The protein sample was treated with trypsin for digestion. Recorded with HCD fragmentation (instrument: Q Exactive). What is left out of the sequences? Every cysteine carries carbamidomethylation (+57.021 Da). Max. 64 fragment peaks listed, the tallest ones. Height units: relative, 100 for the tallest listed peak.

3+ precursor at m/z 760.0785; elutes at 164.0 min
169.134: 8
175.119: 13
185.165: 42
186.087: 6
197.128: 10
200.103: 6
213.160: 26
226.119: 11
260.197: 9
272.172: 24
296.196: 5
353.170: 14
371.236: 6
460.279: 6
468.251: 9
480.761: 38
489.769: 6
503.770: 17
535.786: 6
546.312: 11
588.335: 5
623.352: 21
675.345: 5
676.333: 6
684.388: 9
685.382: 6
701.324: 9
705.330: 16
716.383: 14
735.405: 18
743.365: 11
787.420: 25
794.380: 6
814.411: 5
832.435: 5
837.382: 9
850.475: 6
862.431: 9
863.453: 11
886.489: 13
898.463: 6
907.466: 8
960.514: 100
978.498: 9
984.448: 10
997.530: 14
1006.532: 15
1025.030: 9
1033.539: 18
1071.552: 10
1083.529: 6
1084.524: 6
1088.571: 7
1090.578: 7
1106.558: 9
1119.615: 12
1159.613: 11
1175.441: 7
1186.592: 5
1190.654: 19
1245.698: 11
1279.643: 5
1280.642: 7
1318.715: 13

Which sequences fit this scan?
VLEQQLSHALAQPQFQAELK [0.99]

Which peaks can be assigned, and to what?
185.17 a2, 200.10 internal-AQ, 213.16 b2, 226.12 internal-QP, 260.20 y2, 460.28 y4, 468.25 b8^2+, 480.76 y8^2+, 503.77 b9^2+, 535.79 y9-H2O^2+, 588.34 y5, 701.32 internal-PQFQAE, 735.41 y6, 960.51 y8, 1006.53 b9, 1025.03 y18-NH3^2+, 1033.54 y18^2+, 1071.55 y9-NH3, 1088.57 y9, 1119.62 b10, 1159.61 y10, 1190.65 b11, 1318.72 b12